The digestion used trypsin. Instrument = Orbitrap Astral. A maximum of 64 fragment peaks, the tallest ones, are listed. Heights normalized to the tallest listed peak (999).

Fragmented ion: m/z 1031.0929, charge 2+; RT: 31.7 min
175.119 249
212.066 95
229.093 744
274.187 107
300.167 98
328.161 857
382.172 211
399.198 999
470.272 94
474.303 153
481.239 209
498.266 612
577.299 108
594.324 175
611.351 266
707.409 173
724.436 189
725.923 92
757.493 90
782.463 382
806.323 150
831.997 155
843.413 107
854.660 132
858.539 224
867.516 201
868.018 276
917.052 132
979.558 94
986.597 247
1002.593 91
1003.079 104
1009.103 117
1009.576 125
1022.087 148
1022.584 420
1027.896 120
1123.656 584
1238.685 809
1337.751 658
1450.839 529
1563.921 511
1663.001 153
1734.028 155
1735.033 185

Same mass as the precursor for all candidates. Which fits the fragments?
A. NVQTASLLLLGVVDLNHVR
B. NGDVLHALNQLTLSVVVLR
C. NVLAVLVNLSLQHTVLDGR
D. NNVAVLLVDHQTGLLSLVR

Answer: D, NNVAVLLVDHQTGLLSLVR. In terms of matched b and y ions, the counts are 2 for A, 1 for B, 2 for C and 24 for D.

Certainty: 0.99
Annotation: 399.198: b4 | 328.161: b3 | 1238.685: y11 | 229.093: b2 | 1337.751: y12 | 498.266: b5 | 1123.656: y10 | 1450.839: y13 | 1563.921: y14 | 1022.584: parent-NH3++ | 782.463: y14++ | 868.018: y16++ isotope | 611.351: b6 | 175.119: y1 | 986.597: y9 | 858.539: y8 | 382.172: b4-NH3 | 481.239: b5-NH3 | 867.516: y16++ | 724.436: b7 | 1735.033: y16 isotope | 594.324: b6-NH3 | 707.409: b7-NH3 | 831.997: y15++ | 1734.028: y16 | 474.303: y4 | 1663.001: y15 | 1022.087: parent-H2O++ | 917.052: y17++ | 274.187: y2 | 300.167: a3 | 212.066: b2-NH3 | 470.272: a5 | 725.923: y13++ | 757.493: y7